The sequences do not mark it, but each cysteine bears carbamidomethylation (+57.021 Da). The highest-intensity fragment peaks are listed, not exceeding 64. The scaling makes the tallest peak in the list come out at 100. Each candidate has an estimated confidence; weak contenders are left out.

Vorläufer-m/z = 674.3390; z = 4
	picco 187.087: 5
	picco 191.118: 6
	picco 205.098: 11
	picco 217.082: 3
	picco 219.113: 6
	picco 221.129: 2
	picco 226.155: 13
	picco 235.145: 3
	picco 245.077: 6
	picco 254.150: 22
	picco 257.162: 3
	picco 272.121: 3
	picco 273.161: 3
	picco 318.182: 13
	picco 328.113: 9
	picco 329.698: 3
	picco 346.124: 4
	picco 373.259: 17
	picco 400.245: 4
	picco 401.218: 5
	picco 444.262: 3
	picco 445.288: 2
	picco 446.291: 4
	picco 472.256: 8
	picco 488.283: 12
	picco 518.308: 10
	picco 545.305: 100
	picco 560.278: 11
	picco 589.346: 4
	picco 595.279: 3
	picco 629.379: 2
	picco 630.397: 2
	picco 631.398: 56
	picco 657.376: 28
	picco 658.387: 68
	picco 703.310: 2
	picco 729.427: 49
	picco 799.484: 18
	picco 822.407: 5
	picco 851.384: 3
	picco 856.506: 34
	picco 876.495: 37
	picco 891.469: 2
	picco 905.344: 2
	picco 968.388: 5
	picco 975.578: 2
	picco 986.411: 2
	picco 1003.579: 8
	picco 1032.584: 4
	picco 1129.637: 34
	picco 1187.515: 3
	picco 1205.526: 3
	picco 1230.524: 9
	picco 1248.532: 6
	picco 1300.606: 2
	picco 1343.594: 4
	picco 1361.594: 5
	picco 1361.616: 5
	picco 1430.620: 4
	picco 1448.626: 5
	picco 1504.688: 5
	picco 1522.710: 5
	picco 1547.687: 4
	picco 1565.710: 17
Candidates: not identified
Observed mass: 2693.327 Da

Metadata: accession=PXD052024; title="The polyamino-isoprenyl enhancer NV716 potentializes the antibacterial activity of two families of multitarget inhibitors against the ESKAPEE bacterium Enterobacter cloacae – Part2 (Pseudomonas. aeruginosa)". Sampled organism(s): Pseudomonas aeruginosa BWHPSA046. Lysate (1 mg/mL) incubated with CyC32yne 200 µM or DMSO overnight; click reaction with desthiobiotin-PEG3-azide; acetone precipitation; streptavidin enrichment; in-gel trypsin digestion; nanoLC-MS/MS on Q Exactive Plus (HCD). Sample details: strain: PAO1; material: total cell lysate; extract: streptavidin enrichment of desthiobiotin-clicked proteins. The protein sample was treated with trypsin for digestion. Instrument of acquisition: Q Exactive Plus. Peaks come from MaxQuant's processed lists, in which most multiply charged fragments are given as 1+.